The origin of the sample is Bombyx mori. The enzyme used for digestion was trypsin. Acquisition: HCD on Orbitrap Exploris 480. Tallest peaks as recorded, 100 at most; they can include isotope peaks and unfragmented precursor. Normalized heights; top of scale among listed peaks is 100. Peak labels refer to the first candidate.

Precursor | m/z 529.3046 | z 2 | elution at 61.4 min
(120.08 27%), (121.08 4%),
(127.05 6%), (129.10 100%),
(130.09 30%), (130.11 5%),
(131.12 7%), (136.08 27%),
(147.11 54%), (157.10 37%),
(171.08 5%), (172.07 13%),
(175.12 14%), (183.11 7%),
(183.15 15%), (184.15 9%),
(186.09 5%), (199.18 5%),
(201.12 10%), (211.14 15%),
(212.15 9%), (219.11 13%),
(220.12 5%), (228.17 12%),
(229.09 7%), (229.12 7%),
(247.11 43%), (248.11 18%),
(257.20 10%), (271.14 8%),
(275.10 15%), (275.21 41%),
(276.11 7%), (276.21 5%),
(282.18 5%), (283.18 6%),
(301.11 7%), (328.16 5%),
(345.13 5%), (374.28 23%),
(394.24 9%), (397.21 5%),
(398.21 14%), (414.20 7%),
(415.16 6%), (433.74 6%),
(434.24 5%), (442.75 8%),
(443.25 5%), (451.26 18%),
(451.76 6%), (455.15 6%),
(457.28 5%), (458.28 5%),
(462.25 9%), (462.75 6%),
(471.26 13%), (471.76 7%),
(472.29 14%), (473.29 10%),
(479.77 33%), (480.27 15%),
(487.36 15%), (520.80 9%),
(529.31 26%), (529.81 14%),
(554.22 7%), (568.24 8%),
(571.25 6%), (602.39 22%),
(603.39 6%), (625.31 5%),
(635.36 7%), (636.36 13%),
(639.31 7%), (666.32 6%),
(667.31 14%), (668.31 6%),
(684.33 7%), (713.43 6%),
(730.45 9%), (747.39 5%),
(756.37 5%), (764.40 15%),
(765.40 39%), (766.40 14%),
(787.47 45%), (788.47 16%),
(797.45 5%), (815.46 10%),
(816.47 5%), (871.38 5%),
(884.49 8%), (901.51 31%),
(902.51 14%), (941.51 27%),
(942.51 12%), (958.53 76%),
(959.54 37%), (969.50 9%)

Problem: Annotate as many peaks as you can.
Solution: y(1) = 147.11 | y(2) = 275.21 | y(3) = 374.28 | y(4) = 487.36 | y(5) = 602.39 | y(6) = 730.45 | y(7) = 787.47 | y(7)²⁺ = 394.24 | y(8) = 901.51 | y(8)²⁺ = 451.26 | y(9) = 958.53 | y(9)²⁺ = 479.77 | b(2) = 157.10 | b(3) = 271.14 | b(4) = 328.16 | b(6) = 571.25 | b(7) = 684.33 | y(1)-NH3 = 130.09 | y(2)-H2O = 257.20 | y(6)-NH3 = 713.43 | y(8)-NH3 = 884.49 | y(8)-NH3²⁺ = 442.75 | y(9)-NH3 = 941.51 | y(9)-NH3²⁺ = 471.26 | b(6)-NH3 = 554.22 | b(7)-H2O = 666.32 | b(7)-NH3 = 667.31 | a(2) = 129.10 | precursor-NH3²⁺ = 520.80 | internal GN = 172.07 | internal GQ = 186.09 | internal DI-CO = 201.12 | internal VK = 228.17 | internal GNG = 229.09 | internal DI = 229.12 | internal GQD = 301.11 | internal GQDI = 414.20 | internal NGQD = 415.16 | a(2)+i = 130.11 | y(2)+i = 276.21 | y(8)-NH3²⁺+i = 443.25 | y(8)²⁺+i = 451.76 | y(9)-NH3²⁺+i = 471.76 | y(9)²⁺+i = 480.27 | y(5)+i = 603.39 | b(7)-NH3+i = 668.31 | y(7)+i = 788.47 | y(8)+i = 902.51 | y(9)-NH3+i = 942.51 | y(9)+i = 959.54

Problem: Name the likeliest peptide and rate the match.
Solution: VGNGQDIVKK - 99%

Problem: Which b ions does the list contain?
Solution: b2, b3, b4, b6 and b7.

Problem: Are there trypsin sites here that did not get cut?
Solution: 1 in total, after K9.

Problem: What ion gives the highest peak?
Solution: m/z 129.10 is identified as a(2), representing the first 2 residues (VG), charge 1+, minus CO.

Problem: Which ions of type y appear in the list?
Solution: y1, y2, y3, y4, y5, y6, y7, y8 and y9.